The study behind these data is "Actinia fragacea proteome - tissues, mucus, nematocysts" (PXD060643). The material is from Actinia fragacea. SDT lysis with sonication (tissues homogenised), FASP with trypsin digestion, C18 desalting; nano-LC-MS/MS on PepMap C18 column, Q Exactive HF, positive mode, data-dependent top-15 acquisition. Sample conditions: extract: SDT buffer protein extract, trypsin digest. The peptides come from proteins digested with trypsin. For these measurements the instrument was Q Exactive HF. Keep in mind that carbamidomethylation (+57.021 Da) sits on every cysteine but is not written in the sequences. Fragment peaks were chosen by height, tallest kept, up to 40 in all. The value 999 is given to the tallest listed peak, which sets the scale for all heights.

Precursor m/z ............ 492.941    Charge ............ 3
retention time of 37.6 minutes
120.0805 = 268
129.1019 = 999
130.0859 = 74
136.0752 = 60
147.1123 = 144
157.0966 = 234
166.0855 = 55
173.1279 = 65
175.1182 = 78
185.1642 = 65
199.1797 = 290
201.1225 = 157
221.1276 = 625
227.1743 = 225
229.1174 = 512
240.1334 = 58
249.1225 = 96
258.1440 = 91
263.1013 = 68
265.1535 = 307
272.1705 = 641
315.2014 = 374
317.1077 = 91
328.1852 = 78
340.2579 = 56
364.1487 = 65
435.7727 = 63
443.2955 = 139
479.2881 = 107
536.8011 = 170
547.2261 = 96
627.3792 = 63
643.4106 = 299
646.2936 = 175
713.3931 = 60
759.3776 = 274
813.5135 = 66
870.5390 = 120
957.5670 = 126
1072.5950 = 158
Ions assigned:
y1 147.1123
y3 315.2014
y4 443.2955
y6 643.4106
y8 813.5135
y9 870.5390
y9++ 435.7727
y10 957.5670
y10++ 479.2881
y11 1072.5950
y11++ 536.8011
b2 157.0966
b3 258.1440
y1-NH3 130.0859
y2-NH3 201.1225
b3-H2O 240.1334
a2 129.1019
int. TF-CO 221.1276
int. TF 249.1225
int. FD 263.1013
int. DSGG 317.1077
int. TFD 364.1487
immonium F 120.0805
Match: GVTFDSGGISIKPAK (confidence 99%)
Modified residues: none
Theoretical neutral mass: 1475.7984 Da
Protein match: Cytosol aminopeptidase (LOC116296827, A0A6P8I6X4)
Residues: 298-312
Order not shown by the fragments: G1-V2, G8-I9, S10-I11, P13-A14